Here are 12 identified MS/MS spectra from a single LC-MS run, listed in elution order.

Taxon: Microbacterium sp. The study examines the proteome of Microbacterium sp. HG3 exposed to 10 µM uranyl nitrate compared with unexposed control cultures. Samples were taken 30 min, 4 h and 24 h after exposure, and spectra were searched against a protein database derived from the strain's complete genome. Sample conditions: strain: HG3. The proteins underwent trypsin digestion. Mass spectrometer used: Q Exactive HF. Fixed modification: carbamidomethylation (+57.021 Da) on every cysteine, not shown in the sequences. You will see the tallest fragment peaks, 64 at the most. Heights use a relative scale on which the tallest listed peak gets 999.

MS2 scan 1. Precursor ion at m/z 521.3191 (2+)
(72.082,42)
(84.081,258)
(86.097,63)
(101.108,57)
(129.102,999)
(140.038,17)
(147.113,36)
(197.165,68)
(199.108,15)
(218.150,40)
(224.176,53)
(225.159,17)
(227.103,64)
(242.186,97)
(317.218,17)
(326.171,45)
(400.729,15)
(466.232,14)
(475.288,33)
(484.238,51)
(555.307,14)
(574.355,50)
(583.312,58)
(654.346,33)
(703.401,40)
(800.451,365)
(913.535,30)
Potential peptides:
- KLPEVSAVAK (prob. 0.99)
Annotated peaks:
imm. V	72.082
imm. K-NH3	84.081
imm. L/I	86.097
a1	101.108
y1-H2O	129.102
y1	147.113
y2	218.150
b2-H2O	224.176
b2-NH3	225.159
b2	242.186
y3	317.218
int PEV	326.171
y8 2+	400.729
y5	475.288
int PEVSA	484.238
y6	574.355
int PEVSAV	583.312
y7	703.401
y8	800.451
y9	913.535

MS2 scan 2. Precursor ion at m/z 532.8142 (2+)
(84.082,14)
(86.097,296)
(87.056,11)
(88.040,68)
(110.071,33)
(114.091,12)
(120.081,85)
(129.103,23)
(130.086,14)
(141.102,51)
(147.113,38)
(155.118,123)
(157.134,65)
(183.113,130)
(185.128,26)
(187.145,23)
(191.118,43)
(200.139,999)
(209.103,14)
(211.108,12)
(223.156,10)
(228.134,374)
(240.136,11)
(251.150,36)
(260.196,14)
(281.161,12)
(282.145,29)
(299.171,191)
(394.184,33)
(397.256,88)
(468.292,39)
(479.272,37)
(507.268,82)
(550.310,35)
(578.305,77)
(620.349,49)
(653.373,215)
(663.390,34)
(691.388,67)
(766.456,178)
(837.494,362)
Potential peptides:
- NIALGQAHIK (prob. 0.99)
Annotated peaks:
imm. K-NH3	84.082
imm. L/I	86.097
a1	87.056
imm. H	110.071
y1-H2O	129.103
y1-NH3	130.086
y1	147.113
int IA-CO	157.134
int IA	185.128
a2	200.139
int AH	209.103
b2-NH3	211.108
int HI-CO	223.156
b2	228.134
int HI	251.150
y2	260.196
b3-H2O	281.161
b3-NH3	282.145
b3	299.171
int GQAH	394.184
y3	397.256
y4	468.292
y6	653.373
y7	766.456
y8	837.494

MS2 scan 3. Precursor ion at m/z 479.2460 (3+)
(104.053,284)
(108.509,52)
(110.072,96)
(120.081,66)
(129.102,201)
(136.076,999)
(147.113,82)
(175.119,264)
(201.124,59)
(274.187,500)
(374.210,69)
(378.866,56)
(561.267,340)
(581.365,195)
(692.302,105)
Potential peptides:
- KLEPLYMGDDVR (prob. 0.90)
Annotated peaks:
imm. M	104.053
imm. Y	136.076
y1	175.119
y2	274.187
int PLY	374.210
y5	561.267
b5	581.365
y6	692.302

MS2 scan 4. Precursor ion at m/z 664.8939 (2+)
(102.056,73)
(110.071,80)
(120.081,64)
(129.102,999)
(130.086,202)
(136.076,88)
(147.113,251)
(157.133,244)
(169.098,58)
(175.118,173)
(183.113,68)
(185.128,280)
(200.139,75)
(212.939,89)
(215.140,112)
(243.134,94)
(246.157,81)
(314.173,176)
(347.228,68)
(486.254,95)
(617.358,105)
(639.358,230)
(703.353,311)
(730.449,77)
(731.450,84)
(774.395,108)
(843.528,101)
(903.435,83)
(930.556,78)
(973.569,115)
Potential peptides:
- LDKELIGNVSLK (prob. 0.90)
Annotated peaks:
imm. E	102.056
y1-H2O	129.102
y1-NH3	130.086
y1	147.113
y3	347.228
b4	486.254
y6	617.358
y7	730.449
y8	843.528

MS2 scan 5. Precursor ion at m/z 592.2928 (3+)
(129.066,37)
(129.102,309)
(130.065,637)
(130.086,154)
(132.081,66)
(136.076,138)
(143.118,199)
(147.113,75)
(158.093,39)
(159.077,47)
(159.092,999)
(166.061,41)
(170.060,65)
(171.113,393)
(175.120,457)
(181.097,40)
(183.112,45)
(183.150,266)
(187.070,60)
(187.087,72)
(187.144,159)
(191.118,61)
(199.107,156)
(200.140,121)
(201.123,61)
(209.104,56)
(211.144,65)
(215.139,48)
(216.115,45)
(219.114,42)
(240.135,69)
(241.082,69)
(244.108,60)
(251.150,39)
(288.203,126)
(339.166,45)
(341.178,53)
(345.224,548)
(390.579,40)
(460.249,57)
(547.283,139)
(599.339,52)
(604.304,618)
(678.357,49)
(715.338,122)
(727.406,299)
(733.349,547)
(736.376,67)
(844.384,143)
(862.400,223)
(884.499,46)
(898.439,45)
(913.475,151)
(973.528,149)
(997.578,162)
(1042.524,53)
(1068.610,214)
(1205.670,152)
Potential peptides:
- KLLDEAGWEEGSDGIR (prob. 0.99)
Annotated peaks:
int AG	129.066
int GI-CO	143.118
y1-NH3	158.093
int EG-CO	159.077
imm. W	159.092
int GI	171.113
y1	175.120
int EG	187.070
int GW-CO	216.115
int GW	244.108
y2	288.203
y3	345.224
y4	460.249
y5	547.283
b5	599.339
y6	604.304
y7-H2O	715.338
b7	727.406
y7	733.349
y8-H2O	844.384
y8	862.400
b8	913.475
b9	1042.524

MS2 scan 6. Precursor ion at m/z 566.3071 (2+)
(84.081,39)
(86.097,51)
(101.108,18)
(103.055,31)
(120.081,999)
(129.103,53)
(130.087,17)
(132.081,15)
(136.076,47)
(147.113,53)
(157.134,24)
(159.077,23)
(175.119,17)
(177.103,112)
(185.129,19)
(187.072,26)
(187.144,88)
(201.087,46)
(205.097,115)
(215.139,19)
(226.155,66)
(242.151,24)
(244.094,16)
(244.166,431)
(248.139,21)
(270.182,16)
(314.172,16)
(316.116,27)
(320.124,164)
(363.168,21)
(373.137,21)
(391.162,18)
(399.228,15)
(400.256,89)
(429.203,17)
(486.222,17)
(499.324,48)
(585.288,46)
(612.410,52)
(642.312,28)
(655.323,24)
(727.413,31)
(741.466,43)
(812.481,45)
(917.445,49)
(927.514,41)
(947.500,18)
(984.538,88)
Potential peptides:
- FGDAELVGVPK (prob. 0.99)
Annotated peaks:
imm. K-NH3	84.081
imm. L/I	86.097
imm. K	101.108
imm. F	120.081
y1-H2O	129.103
y1-NH3	130.087
y1	147.113
int DA-CO	159.077
a2	177.103
int DA	187.072
int AE	201.087
b2	205.097
y2-H2O	226.155
int GDA	244.094
y2	244.166
int LVG	270.182
int AEL	314.172
int DAE	316.116
b3	320.124
a4	363.168
int GDAE	373.137
b4	391.162
y4	400.256
y5	499.324
y6	612.410
y8	812.481
y9	927.514
y10	984.538

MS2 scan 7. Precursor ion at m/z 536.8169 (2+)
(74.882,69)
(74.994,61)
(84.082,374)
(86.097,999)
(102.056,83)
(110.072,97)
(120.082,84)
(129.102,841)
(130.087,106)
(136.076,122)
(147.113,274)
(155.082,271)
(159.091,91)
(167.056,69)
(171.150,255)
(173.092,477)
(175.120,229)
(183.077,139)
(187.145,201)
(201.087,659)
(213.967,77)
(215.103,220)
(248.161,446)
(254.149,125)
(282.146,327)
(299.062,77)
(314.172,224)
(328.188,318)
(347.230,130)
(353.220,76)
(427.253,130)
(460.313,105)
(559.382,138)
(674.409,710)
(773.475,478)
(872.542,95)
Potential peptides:
- EAVVDVLVTK (prob. 0.99)
Annotated peaks:
imm. K-NH3	84.082
imm. L/I	86.097
a1	102.056
y1-H2O	129.102
y1-NH3	130.087
y1	147.113
a2	173.092
b2-H2O	183.077
b2	201.087
int VD	215.103
y2	248.161
b3-H2O	282.146
int VVD	314.172
int DVL	328.188
y3	347.230
int VDVL	427.253
y4	460.313
y5	559.382
y6	674.409
y7	773.475
y8	872.542

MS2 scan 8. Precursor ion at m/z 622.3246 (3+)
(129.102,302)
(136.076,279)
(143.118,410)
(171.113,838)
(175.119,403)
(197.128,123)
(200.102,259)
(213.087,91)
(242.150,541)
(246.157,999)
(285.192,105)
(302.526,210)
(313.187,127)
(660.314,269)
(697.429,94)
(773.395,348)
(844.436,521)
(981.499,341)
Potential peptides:
- LGAAVTEELHALAMPDAR (prob. 0.99)
Annotated peaks:
a2	143.118
b2	171.113
y1	175.119
int GAA	200.102
int PD	213.087
b3	242.150
y2	246.157
a4	285.192
b4	313.187
y6	660.314
y7	773.395
y8	844.436
y9	981.499

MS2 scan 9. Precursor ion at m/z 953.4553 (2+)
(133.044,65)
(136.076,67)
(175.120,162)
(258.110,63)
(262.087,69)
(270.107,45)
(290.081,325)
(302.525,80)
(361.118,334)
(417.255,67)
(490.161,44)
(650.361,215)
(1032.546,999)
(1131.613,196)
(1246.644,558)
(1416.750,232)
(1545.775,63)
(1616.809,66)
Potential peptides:
- CEAEGIDVPVADVAASFR (prob. 0.90)
Annotated peaks:
a1	133.044
y1	175.120
int AEG	258.110
a2	262.087
b2	290.081
b3	361.118
b4	490.161
y6	650.361
y10	1032.546
y11	1131.613
y12	1246.644
y14	1416.750

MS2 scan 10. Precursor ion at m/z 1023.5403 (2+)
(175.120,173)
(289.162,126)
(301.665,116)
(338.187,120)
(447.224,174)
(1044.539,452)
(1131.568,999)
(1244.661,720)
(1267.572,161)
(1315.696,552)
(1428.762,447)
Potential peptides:
- TSALSSALALSGGAAEIVSAGGR (prob. 0.90)
Annotated peaks:
y1	175.120
y3	289.162
y5	447.224
y12	1044.539
y13	1131.568
y14	1244.661
y15	1315.696
y16	1428.762

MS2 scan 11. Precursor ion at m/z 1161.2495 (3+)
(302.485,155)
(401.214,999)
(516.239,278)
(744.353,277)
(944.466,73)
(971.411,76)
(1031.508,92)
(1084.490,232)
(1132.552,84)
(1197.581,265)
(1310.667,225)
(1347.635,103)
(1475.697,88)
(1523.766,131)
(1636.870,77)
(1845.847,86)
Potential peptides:
- HLNSSSDTELLLNVLAGELQNTTSTVDLDPER (prob. 0.90)
Annotated peaks:
y3	401.214
y4	516.239
y6	744.353
y8	944.466
b9	971.411
y9	1031.508
b10	1084.490
y10	1132.552
b11	1197.581
b12	1310.667
y12	1347.635
y13	1475.697
b14	1523.766
b15	1636.870
y17	1845.847

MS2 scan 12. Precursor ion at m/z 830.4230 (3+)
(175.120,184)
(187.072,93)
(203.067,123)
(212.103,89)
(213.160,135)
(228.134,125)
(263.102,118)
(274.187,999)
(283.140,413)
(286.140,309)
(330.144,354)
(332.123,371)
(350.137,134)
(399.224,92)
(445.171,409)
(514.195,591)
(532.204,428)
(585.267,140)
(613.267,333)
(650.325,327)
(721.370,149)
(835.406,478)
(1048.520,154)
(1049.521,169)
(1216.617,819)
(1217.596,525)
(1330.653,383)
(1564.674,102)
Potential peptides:
- QAFDSVGEVLLNPANVNAGFGDVR (prob. 0.90)
Annotated peaks:
y1	175.120
int GE	187.072
int DS	203.067
int NP	212.103
int VL	213.160
int LN	228.134
int FD	263.102
y2	274.187
int NPA	283.140
int VGE	286.140
b3-NH3	330.144
int FDS-H2O	332.123
int FDS	350.137
int GEVL	399.224
b4-NH3	445.171
b5-NH3	532.204
y6	650.325
y7	721.370
y8	835.406
y10	1048.520
y10 13C	1049.521
y12	1216.617
y13	1330.653